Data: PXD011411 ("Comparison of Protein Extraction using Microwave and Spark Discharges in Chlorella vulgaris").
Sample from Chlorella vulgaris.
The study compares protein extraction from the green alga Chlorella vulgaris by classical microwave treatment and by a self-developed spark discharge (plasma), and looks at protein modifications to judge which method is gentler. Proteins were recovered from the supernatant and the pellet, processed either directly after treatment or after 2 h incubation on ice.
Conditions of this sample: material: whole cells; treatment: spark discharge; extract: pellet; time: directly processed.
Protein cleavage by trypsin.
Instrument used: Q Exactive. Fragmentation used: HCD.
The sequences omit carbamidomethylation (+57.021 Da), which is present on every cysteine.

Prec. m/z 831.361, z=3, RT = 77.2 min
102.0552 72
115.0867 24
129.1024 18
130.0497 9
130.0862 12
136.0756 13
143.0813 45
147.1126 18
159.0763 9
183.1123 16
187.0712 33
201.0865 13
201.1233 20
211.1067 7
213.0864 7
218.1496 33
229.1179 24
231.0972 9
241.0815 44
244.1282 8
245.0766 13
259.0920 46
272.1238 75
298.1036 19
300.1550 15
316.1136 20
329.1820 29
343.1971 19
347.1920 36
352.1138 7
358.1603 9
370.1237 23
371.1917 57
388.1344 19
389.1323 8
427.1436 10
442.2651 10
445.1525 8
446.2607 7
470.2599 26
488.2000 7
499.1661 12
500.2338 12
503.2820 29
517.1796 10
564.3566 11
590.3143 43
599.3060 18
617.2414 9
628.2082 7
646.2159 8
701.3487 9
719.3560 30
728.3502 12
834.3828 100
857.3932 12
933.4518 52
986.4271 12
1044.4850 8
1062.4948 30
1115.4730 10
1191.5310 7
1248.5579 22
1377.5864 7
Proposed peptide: AAEVVEEEEEEGEEVDESGVEAK
How sure: confident
Molecular formula: C101H158N24O49
Monoisotopic mass: 2491.0609 Da
Share of listed intensity explained: 90%
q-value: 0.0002
Protein's organism: Chlorella vulgaris
Neutral mass: 2491.061 Da
Order not fixed by the main ion series: none
What each peak is:
m/z 147.11: y1
m/z 218.15: y2
m/z 347.19: y3
m/z 446.26: y4
m/z 503.28: y5
m/z 590.31: y6
m/z 719.36: y7
m/z 834.38: y8
m/z 933.45: y9
m/z 1062.49: y10
m/z 1191.53: y11
m/z 1248.56: y12
m/z 143.08: b2
m/z 272.12: b3
m/z 371.19: b4
m/z 470.26: b5
m/z 599.31: b6
m/z 728.35: b7
m/z 857.39: b8
m/z 986.43: b9
m/z 1115.47: b10
m/z 129.10: y1-H2O
m/z 130.09: y1-NH3
m/z 201.12: y2-NH3
m/z 329.18: y3-H2O
m/z 701.35: y7-H2O
m/z 1044.49: y10-H2O
m/z 115.09: a2
m/z 244.13: a3
m/z 343.20: a4
m/z 442.27: a5
m/z 159.08: int EG-CO
m/z 187.07: int EG
m/z 201.09: int AE
m/z 211.11: int EV-H2O
m/z 229.12: int EV
m/z 231.10: int EE-CO
m/z 241.08: int EE-H2O
m/z 245.08: int DE
m/z 259.09: int EE
m/z 298.10: int EEG-H2O
m/z 300.16: int AEV
m/z 316.11: int EEG
m/z 358.16: int VEE
m/z 370.12: int EEE-H2O
m/z 388.13: int EEE
m/z 389.13: int DESG
m/z 445.15: int EEEG
m/z 517.18: int EEEE
m/z 102.06: imm(E)